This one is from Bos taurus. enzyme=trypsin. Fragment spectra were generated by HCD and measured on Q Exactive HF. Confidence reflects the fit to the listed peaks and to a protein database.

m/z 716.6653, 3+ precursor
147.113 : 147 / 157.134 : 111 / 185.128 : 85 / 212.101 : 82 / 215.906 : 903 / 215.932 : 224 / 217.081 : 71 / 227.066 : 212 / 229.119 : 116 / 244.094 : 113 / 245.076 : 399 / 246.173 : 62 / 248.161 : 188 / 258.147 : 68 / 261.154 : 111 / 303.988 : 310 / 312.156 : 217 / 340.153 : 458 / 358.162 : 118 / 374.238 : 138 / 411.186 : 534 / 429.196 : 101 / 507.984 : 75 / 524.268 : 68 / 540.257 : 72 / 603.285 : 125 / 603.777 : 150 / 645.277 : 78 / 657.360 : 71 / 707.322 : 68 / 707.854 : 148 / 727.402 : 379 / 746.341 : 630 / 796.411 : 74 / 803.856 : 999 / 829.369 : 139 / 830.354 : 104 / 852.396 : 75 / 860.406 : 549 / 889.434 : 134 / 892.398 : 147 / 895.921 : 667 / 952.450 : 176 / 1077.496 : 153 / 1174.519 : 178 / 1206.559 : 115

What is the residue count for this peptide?
The peptide is 19 residues long.

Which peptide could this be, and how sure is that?
- EDIAIN(+0.98)GEVEGKEEEQETK (99%)

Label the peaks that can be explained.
{"803.856": "y14++", "895.921": "y16++", "746.341": "y13++", "860.406": "y15++", "411.186": "b4-H2O", "340.153": "b3-H2O", "245.076": "b2", "227.066": "b2-H2O", "248.161": "y2", "952.450": "y17++", "1077.496": "y9", "603.777": "y10++", "147.113": "y1", "892.398": "y7", "358.162": "b3", "229.119": "internal-DI", "1206.559": "y10", "157.134": "internal-IA-CO", "429.196": "b4", "185.128": "internal-IA", "217.081": "a2", "524.268": "b5-H2O", "258.147": "internal-KE"}

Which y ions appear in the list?
y1, y2, y7, y9, y10, y13, y14, y15, y16 and y17.

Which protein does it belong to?
Neurofilament medium polypeptide (NEFM, O77788), residues 809 to 827.